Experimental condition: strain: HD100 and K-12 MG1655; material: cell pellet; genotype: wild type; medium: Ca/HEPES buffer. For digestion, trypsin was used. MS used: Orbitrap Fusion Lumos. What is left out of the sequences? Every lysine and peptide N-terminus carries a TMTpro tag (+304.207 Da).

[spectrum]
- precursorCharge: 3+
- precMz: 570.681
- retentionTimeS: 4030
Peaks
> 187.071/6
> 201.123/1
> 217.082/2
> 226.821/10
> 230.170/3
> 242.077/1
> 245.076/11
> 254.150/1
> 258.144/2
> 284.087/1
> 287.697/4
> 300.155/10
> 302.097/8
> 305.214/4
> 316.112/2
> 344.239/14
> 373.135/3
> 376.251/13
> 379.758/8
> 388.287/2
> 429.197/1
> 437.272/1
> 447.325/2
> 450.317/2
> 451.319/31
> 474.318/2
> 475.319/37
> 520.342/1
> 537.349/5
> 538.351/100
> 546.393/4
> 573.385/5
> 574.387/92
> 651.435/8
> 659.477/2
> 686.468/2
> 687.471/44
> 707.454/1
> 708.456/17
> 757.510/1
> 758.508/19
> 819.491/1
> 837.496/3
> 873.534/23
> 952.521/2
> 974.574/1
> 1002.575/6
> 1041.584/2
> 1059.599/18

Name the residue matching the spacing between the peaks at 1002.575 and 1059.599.
Taking the difference yields 57.024, in agreement with glycine (G), residue mass 57.021.

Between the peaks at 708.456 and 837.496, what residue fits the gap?
The two peaks differ by 129.040; this matches glutamate (E), residue mass 129.043.

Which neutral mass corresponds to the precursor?
Mass (neutral) 1709.021 Da, computed as (m/z − 1.00728) × 3.

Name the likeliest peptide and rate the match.
1) AVVLADEGISK [confident]

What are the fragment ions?
451.319  y1 +K
538.351  y2 +S
651.435  y3 +I
708.456  y4 +G
837.496  y5 +E
952.521  y6 +D
376.251  b1 +A
475.319  b2 +V
574.387  b3 +V
687.471  b4 +L
758.508  b5 +A
873.534  b6 +D
1002.575  b7 +E
1059.599  b8 +G
520.342  y2-H2O
819.491  y5-H2O
1041.584  b8-H2O
447.325  a2
546.393  a3
659.477  a4
187.071  internal AD
201.123  internal IS
217.082  internal DE-CO
245.076  internal DE
258.144  internal GIS
284.087  internal DEG-H2O
300.155  internal LAD
302.097  internal DEG
316.112  internal ADE
373.135  internal ADEG
429.197  internal LADE
305.214  whole tag

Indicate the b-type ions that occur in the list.
b1, b2, b3, b4, b5, b6, b7 and b8.

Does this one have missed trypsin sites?
No.

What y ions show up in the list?
y1, y2, y3, y4, y5 and y6.

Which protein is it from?
TPM domain-containing protein (Bd1209, Q6MNN5), residues 144 to 154.